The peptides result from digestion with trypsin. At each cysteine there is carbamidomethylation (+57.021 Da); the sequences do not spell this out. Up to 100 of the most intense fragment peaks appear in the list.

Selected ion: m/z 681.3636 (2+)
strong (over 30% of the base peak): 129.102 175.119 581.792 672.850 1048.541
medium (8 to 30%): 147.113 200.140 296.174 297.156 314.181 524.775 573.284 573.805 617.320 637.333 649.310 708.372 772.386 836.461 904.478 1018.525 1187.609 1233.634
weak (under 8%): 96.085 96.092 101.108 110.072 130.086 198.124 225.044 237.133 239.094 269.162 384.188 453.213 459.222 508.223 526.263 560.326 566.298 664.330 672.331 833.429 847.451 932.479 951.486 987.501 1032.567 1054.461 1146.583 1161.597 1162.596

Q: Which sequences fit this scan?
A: KANPDKAALYDR, 0.99

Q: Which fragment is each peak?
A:
- 101.108: a1
- 175.119: y1
- 200.140: b2
- 296.174: b3-H2O
- 297.156: b3-NH3
- 314.181: b3
- 453.213: y3
- 524.775: y9^2
- 526.263: b5
- 566.298: y4
- 573.284: y10-NH3^2
- 581.792: y10^2
- 617.320: y11^2
- 637.333: y5
- 672.850: prec-NH3^2
- 708.372: y6
- 836.461: y7
- 951.486: y8
- 1048.541: y9
- 1162.596: y10
- 1187.609: b11
- 1233.634: y11

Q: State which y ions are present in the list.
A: y1, y3, y4, y5, y6, y7, y8, y9, y10 and y11.

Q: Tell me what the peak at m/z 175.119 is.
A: That's y1 at m/z 175.119, in other words the last residue (R), charge 1+.

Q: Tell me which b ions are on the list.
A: b2, b3, b5 and b11.

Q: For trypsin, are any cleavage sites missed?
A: 2 missed, following K1 and K6.